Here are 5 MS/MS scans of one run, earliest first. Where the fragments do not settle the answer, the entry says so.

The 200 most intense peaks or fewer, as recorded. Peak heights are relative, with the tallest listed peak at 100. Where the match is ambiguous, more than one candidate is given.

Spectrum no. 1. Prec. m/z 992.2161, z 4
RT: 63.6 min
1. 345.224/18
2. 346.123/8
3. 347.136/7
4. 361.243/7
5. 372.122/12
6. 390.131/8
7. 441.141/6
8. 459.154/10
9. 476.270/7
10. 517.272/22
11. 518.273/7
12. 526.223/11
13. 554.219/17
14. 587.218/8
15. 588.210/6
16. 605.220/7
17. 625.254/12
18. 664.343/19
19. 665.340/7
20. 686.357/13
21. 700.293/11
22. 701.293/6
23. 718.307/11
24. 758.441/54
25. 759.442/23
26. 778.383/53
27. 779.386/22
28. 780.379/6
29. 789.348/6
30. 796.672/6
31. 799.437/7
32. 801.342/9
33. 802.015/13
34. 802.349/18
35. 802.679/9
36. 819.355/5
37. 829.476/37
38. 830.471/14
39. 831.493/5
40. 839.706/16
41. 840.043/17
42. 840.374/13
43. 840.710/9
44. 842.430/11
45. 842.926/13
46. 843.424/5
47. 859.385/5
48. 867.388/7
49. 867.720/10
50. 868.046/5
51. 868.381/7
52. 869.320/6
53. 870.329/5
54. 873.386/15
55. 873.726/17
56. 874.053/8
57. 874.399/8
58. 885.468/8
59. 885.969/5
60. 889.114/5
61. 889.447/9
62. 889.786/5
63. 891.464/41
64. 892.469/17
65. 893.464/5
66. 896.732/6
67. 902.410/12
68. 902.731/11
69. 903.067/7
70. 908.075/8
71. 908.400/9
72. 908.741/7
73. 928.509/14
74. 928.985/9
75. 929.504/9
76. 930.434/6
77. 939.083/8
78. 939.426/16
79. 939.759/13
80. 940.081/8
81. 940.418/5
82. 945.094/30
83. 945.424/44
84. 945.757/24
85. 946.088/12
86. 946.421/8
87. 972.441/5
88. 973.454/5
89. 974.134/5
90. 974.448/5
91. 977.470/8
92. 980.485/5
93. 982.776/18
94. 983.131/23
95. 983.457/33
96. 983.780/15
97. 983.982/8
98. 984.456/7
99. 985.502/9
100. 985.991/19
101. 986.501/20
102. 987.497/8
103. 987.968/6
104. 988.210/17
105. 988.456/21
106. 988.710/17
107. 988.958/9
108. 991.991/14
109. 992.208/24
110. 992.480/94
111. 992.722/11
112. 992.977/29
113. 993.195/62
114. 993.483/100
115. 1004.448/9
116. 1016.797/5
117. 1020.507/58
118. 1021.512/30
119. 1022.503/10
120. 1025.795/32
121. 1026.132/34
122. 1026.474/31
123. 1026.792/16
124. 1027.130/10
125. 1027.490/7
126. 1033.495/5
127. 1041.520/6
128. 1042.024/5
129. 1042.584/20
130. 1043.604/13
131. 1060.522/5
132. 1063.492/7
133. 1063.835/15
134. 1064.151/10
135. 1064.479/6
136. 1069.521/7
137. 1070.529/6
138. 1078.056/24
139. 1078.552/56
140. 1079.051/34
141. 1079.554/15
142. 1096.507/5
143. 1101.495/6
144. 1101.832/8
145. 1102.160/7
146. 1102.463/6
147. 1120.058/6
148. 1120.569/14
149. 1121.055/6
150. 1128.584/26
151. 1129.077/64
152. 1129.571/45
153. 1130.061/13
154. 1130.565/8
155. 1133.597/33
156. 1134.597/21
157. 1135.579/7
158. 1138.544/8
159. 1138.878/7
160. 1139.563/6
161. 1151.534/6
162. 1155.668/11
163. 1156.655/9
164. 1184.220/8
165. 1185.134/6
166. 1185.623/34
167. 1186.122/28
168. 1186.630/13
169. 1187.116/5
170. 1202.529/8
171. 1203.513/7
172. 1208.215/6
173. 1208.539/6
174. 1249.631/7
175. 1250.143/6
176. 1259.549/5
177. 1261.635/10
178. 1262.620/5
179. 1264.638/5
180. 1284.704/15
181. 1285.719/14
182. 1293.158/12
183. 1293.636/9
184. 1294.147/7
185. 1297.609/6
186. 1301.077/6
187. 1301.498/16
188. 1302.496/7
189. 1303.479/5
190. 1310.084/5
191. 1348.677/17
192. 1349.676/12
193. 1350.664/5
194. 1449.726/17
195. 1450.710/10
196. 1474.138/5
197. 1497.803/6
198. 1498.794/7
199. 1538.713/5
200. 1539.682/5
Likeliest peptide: SEEAHAEDSVMDHHFRKPANDITSQLEINFGDLGR, 90%
PTMs: none | Protein match: SERPINE1 mRNA-binding protein 1 (SERBP1, Q8NC51)
Assignments: 345.224 [y3]; 517.272 [y5]; 664.343 [y6]; 778.383 [y7]; 891.464 [y8]; 1020.507 [y9]; 1133.597 [y10]; 1261.635 [y11]; 1348.677 [y12]; 1449.726 [y13]; 980.485 [y18²⁺]; 1264.638 [y22²⁺]; 889.114 [y23³⁺]; 346.123 [b3]; 554.219 [b5]; 625.254 [b6]; 869.320 [b8]; 1301.498 [b12]; 1202.529 [b21²⁺]; 802.015 [b21³⁺]; 839.706 [b22³⁺]; 873.386 [b23³⁺]; 902.410 [b24³⁺]; 945.094 [b25³⁺]; 982.776 [b26³⁺]; 1025.795 [b27³⁺]; 1063.492 [b28³⁺]; 1101.495 [b29³⁺]; 1301.077 [b23-NH3²⁺]; 526.223 [a5]; 987.968 [prec-NH3⁴⁺]; 992.208 [prec⁴⁺]; 518.273 [y5 M+1]; 779.386 [y7 M+1]; 802.349 [b21³⁺ M+1]; 802.679 [b21³⁺ M+2]; 840.043 [b22³⁺ M+1]; 840.374 [b22³⁺ M+2]; 840.710 [b22³⁺ M+3]; 870.329 [b8 M+1]; 873.726 [b23³⁺ M+1]; 874.053 [b23³⁺ M+2]; 889.447 [y23³⁺ M+1]; 889.786 [y23³⁺ M+2]; 892.469 [y8 M+1]; 945.424 [b25³⁺ M+1]; 945.757 [b25³⁺ M+2]; 946.088 [b25³⁺ M+3]; 988.210 [prec-NH3⁴⁺ M+1]; 988.456 [prec-NH3⁴⁺ M+2]; 988.710 [prec-NH3⁴⁺ M+3]; 1021.512 [y9 M+1]; 1026.132 [b27³⁺ M+1]; 1026.474 [b27³⁺ M+2]; 1063.835 [b28³⁺ M+1]; 1101.832 [b29³⁺ M+1]; 1102.160 [b29³⁺ M+2]; 1134.597 [y10 M+1]; 1302.496 [b12 M+1]; 1349.676 [y12 M+1]

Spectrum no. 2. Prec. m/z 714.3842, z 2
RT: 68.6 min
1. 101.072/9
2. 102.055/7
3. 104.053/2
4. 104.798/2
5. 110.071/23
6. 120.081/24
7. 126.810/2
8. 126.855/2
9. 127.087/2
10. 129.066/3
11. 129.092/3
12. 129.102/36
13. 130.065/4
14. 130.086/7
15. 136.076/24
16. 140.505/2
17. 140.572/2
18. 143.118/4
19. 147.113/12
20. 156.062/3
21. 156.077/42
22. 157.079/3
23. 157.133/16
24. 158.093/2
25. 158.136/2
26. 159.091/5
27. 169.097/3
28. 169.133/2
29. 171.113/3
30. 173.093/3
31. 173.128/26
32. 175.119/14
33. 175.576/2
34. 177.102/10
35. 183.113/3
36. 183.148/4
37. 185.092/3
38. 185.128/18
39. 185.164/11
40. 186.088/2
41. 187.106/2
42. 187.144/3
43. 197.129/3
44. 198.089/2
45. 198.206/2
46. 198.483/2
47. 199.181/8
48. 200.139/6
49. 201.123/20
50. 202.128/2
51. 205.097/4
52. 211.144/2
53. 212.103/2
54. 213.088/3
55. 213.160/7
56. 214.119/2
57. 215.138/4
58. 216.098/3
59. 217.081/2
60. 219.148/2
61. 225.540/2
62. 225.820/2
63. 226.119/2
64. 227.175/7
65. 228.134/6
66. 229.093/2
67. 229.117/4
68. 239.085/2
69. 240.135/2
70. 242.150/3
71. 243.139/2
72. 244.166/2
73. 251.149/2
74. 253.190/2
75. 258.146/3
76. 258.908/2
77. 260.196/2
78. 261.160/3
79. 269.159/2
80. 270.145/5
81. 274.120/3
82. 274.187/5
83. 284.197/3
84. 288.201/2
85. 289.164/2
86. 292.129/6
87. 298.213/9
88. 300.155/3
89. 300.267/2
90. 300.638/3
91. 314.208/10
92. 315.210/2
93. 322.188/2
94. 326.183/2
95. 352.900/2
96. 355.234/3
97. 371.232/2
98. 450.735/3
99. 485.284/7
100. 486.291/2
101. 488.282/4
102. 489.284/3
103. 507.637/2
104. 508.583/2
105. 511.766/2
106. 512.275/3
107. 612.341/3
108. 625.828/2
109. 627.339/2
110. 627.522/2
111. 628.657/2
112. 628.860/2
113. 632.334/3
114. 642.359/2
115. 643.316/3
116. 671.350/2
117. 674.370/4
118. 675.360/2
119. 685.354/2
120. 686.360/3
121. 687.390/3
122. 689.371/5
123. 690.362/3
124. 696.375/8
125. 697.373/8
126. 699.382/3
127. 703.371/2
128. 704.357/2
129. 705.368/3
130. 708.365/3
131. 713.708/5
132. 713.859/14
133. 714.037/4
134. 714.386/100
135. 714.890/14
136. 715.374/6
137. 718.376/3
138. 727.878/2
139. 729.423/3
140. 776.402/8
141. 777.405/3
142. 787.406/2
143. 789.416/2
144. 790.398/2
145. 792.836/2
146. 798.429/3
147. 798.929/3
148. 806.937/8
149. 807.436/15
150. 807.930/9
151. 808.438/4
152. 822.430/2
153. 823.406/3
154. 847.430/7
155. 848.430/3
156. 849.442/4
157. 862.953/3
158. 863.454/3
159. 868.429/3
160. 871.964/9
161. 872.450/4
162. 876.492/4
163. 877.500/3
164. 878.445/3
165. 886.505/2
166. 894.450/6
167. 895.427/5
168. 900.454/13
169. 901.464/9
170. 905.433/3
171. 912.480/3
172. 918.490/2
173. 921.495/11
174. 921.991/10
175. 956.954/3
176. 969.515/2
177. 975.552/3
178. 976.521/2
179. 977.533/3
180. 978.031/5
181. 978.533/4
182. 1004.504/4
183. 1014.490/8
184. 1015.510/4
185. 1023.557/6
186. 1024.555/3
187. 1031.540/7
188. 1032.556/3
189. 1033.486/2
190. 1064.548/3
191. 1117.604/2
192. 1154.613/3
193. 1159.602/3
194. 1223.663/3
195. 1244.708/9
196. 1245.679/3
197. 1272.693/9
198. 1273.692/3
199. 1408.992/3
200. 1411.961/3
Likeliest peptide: GFSLEELRVAGIH, 50%
Assignments: 156.077 [y1]; 269.159 [y2]; 326.183 [y3]; 1023.557 [y9]; 1223.663 [y11]; 612.341 [y11²⁺]; 205.097 [b2]; 292.129 [b3]; 1159.602 [b11]; 1272.693 [b12]; 251.149 [y2-H2O]; 274.120 [b3-H2O]; 177.102 [a2]; 714.386 [prec²⁺]; 228.134 [int. VAG]; 242.150 [int. AGI]; 102.055 [E immonium]; 110.071 [H immonium]; 120.081 [F immonium]; 157.079 [y1 M+1]; 714.890 [prec²⁺ M+1]; 1024.555 [y9 M+1]; 1273.692 [b12 M+1]

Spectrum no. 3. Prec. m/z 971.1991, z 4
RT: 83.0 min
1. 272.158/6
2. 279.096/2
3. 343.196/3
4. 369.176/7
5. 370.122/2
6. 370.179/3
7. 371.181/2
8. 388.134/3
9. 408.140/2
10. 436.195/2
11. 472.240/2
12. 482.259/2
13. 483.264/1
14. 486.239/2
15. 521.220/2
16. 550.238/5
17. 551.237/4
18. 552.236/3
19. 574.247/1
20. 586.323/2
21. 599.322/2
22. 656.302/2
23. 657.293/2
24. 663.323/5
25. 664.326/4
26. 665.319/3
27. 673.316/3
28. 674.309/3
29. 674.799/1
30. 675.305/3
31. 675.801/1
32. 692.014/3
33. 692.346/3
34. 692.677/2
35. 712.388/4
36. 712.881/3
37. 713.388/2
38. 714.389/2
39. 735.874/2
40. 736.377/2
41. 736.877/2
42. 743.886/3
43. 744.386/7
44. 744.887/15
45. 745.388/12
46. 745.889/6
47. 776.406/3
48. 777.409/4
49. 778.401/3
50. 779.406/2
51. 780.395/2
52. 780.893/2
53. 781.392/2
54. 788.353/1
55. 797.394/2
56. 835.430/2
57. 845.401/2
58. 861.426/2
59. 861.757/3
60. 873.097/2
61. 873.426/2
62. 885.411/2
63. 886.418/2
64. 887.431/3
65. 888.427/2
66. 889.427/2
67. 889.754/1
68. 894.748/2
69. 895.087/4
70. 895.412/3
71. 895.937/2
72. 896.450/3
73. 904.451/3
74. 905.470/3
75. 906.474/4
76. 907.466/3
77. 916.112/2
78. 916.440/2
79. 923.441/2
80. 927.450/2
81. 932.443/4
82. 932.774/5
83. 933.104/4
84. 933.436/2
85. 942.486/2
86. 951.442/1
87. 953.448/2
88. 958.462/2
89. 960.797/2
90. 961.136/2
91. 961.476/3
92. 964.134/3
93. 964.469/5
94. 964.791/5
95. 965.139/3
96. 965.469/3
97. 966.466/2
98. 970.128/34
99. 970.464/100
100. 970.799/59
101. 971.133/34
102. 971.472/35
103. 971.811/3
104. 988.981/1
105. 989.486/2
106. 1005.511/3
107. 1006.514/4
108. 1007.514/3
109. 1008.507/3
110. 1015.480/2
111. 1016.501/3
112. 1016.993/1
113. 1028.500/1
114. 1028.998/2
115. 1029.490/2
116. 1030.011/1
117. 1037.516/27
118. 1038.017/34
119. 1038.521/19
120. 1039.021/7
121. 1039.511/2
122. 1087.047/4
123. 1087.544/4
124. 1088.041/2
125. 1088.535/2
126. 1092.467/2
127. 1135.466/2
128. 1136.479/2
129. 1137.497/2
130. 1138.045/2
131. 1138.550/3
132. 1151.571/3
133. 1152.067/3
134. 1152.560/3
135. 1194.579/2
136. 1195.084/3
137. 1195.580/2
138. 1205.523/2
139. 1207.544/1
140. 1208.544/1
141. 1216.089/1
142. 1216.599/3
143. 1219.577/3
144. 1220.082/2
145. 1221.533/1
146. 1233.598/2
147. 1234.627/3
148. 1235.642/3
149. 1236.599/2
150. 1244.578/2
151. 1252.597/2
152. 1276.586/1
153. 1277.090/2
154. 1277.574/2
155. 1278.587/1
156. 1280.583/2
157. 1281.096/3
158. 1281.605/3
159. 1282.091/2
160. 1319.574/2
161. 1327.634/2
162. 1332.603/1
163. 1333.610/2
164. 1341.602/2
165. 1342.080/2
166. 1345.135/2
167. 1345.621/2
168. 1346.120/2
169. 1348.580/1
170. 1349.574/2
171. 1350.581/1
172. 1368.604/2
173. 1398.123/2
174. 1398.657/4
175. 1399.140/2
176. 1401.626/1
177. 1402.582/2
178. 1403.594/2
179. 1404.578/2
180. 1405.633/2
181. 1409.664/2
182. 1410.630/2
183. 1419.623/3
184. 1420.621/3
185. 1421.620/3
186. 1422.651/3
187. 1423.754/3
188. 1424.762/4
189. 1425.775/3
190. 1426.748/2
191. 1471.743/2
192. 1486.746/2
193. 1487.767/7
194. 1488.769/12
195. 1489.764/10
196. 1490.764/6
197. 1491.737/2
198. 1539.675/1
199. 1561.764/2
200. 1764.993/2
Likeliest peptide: SLAAETTEEEEEEEEVPWTQHEFELAQWAFRK at M+3, 90%
PTMs: none | Protein match: Kinesin-like protein KIF1B (KIF1B, O60333)
Assignments: 906.474 [y7]; 1561.764 [y12]; 781.392 [y12²⁺]; 895.937 [y14²⁺]; 988.981 [y15²⁺]; 1037.516 [y16²⁺]; 692.014 [y16³⁺]; 1087.047 [y17²⁺]; 1151.571 [y18²⁺]; 1216.089 [y19²⁺]; 1345.135 [y21²⁺]; 1409.664 [y22²⁺]; 272.158 [b3]; 343.196 [b4]; 472.240 [b5]; 887.431 [y14-NH3²⁺]; 1028.500 [y16-H2O²⁺]; 692.346 [y16³⁺ M+1]; 692.677 [y16³⁺ M+2]; 989.486 [y15²⁺ M+1]; 1028.998 [y16-H2O²⁺ M+1]; 1038.017 [y16²⁺ M+1]; 1038.521 [y16²⁺ M+2]; 1039.021 [y16²⁺ M+3]; 1087.544 [y17²⁺ M+1]; 1088.041 [y17²⁺ M+2]; 1088.535 [y17²⁺ M+3]; 1152.067 [y18²⁺ M+1]; 1152.560 [y18²⁺ M+2]; 1216.599 [y19²⁺ M+1]

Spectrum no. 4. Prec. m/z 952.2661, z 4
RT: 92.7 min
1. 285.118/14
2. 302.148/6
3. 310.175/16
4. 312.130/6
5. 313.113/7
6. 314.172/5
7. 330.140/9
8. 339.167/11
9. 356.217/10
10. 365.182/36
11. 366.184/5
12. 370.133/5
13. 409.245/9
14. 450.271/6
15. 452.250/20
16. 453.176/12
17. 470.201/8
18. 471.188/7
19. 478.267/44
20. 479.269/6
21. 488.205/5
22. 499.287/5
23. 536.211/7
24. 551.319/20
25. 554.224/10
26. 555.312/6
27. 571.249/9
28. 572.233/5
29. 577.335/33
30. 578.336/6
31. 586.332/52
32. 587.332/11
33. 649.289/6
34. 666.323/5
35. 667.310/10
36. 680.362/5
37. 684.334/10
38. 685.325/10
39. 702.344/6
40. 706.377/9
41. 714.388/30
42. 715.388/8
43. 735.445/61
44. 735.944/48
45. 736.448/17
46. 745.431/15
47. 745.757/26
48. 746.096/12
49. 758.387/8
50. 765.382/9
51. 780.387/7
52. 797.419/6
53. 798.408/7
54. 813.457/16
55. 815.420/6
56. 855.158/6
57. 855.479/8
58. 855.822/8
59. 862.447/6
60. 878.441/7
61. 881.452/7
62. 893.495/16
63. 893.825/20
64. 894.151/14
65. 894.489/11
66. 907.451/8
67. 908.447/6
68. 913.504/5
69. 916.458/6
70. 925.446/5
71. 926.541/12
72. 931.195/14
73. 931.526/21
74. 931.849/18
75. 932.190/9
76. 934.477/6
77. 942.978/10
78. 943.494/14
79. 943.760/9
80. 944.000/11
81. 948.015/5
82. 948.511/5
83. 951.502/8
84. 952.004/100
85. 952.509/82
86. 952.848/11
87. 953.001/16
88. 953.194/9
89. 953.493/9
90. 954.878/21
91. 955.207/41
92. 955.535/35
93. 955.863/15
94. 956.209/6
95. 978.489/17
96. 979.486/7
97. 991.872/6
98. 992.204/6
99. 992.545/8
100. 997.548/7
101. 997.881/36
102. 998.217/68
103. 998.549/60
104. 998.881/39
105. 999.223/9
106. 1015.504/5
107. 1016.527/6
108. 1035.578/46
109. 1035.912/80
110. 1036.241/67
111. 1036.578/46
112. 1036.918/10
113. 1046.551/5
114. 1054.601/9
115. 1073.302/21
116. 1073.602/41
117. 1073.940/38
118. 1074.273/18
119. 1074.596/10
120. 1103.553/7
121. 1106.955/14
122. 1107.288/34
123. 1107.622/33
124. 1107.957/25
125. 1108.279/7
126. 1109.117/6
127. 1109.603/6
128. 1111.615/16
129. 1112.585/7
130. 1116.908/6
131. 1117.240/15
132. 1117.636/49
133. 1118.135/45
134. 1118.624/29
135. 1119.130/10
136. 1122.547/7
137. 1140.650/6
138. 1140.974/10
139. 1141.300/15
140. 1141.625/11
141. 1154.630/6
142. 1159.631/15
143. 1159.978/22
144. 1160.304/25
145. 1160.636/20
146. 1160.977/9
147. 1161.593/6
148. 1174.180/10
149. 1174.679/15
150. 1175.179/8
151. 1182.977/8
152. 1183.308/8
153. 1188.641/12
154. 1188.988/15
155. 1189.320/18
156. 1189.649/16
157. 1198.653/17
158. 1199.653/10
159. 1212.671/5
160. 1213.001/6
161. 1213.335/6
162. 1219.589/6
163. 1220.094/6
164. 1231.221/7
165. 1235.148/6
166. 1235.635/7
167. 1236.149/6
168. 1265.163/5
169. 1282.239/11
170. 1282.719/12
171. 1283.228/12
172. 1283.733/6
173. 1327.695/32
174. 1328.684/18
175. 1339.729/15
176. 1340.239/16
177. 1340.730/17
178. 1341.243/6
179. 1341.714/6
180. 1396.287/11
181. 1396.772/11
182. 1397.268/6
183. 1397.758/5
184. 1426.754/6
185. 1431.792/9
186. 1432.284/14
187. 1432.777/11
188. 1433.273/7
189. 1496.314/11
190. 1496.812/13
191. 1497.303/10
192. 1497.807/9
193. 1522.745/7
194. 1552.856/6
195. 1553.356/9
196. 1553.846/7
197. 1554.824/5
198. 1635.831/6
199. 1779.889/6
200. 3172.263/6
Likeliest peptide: GNASGTTLLEALDCILPPTRPTDKPLRLPLQDVYK, 90%
PTMs: none
Assignments: 310.175 [y2]; 409.245 [y3]; 735.445 [y12²⁺]; 1117.636 [y19²⁺]; 745.431 [y19³⁺]; 1174.180 [y20²⁺]; 1282.239 [y22²⁺]; 855.158 [y22³⁺]; 1339.729 [y23²⁺]; 893.495 [y23³⁺]; 1396.287 [y24²⁺]; 931.195 [y24³⁺]; 1431.792 [y25²⁺]; 954.878 [y25³⁺]; 1496.314 [y26²⁺]; 997.881 [y26³⁺]; 1552.856 [y27²⁺]; 1035.578 [y27³⁺]; 1106.955 [y29³⁺]; 1140.650 [y30³⁺]; 1159.631 [y31³⁺]; 1188.641 [y32³⁺]; 330.140 [b4]; 488.205 [b6]; 702.344 [b8]; 815.420 [b9]; 1015.504 [b11]; 1109.117 [y19-NH3²⁺]; 312.130 [b4-H2O]; 313.113 [b4-NH3]; 370.133 [b5-NH3]; 470.201 [b6-H2O]; 471.188 [b6-NH3]; 571.249 [b7-H2O]; 572.233 [b7-NH3]; 684.334 [b8-H2O]; 685.325 [b8-NH3]; 797.419 [b9-H2O]; 798.408 [b9-NH3]; 302.148 [a4]; 948.015 [prec-NH3⁴⁺]; 314.172 [int. LEA]; 356.217 [int. LLE]; 735.944 [y12²⁺ M+1]; 736.448 [y12²⁺ M+2]; 893.825 [y23³⁺ M+1]; 931.526 [y24³⁺ M+1]; 955.207 [y25³⁺ M+1]; 955.535 [y25³⁺ M+2]; 955.863 [y25³⁺ M+3]; 998.217 [y26³⁺ M+1]; 998.549 [y26³⁺ M+2]; 998.881 [y26³⁺ M+3]; 1035.912 [y27³⁺ M+1]; 1036.241 [y27³⁺ M+2]; 1036.578 [y27³⁺ M+3]; 1107.288 [y29³⁺ M+1]; 1107.622 [y29³⁺ M+2]; 1107.957 [y29³⁺ M+3]; 1118.135 [y19²⁺ M+1]; 1174.679 [y20²⁺ M+1]; 1175.179 [y20²⁺ M+2]; 1340.239 [y23²⁺ M+1]; 1340.730 [y23²⁺ M+2]; 1432.284 [y25²⁺ M+1]; 1432.777 [y25²⁺ M+2]; 1433.273 [y25²⁺ M+3]; 1496.812 [y26²⁺ M+1]; 1497.303 [y26²⁺ M+2]; 1497.807 [y26²⁺ M+3]; 1553.356 [y27²⁺ M+1]; 1553.846 [y27²⁺ M+2]

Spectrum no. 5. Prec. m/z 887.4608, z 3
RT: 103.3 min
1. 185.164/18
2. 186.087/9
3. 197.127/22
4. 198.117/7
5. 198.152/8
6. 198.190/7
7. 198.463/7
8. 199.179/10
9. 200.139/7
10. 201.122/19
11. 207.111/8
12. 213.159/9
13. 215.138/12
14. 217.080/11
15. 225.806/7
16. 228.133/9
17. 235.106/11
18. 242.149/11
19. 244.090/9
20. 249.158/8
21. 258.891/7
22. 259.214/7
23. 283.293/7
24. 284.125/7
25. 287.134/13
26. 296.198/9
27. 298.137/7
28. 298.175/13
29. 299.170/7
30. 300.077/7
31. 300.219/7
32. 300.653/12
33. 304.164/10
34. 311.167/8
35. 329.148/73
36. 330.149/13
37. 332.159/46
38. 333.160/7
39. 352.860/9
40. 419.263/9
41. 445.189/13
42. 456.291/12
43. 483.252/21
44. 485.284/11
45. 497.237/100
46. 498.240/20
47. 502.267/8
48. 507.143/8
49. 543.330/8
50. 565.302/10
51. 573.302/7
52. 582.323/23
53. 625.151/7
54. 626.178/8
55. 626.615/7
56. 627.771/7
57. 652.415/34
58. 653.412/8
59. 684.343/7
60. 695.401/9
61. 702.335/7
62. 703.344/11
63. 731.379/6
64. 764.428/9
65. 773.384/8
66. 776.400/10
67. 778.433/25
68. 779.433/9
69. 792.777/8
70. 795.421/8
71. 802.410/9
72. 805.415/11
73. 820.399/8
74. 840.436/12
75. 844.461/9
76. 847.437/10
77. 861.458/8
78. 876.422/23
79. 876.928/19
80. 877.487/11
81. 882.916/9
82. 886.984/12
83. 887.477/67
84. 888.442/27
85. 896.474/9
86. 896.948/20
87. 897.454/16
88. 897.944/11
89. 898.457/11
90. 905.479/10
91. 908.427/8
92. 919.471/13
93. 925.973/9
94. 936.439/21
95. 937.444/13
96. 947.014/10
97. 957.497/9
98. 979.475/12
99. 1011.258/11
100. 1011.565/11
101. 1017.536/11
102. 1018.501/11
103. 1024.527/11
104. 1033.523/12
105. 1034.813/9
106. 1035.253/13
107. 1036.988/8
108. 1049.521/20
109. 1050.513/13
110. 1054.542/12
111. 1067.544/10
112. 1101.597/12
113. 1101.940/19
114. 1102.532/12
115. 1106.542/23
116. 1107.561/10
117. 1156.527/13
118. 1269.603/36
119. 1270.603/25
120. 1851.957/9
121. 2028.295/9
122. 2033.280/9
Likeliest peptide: MKEIAEAYLGYPVTNAVITVPAYF, 99%
PTMs: none | Protein match: Heat shock 70 kDa protein 1A (HSPA1A, P0DMV8)
Assignments: 329.148 [y2]; 497.237 [y4]; 502.267 [b4]; 573.302 [b5]; 702.335 [b6]; 773.384 [b7]; 936.439 [b8]; 1049.521 [b9]; 1106.542 [b10]; 1269.603 [b11]; 876.422 [b16²⁺]; 925.973 [b17²⁺]; 186.087 [b3-H2O²⁺]; 684.343 [b6-H2O]; 1024.527 [b19-NH3²⁺]; 287.134 [int. TNA]; 298.175 [int. PVT]; 332.159 [int. PAY]; 483.252 [int. PVTNA]; 582.323 [int. PVTNAV]; 330.149 [y2 M+1]; 333.160 [int. PAY M+1]; 498.240 [y4 M+1]; 876.928 [b16²⁺ M+1]; 937.444 [b8 M+1]; 1270.603 [b11 M+1]

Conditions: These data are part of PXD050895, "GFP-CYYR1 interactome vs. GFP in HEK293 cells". Biological source: Homo sapiens. Conditions of this sample: strain: HEK293; material: cell lysate; extract: GFP-Trap affinity pull-down. The sample was digested using trypsin. MS/MS on Q Exactive HF-X, fragmentation by HCD.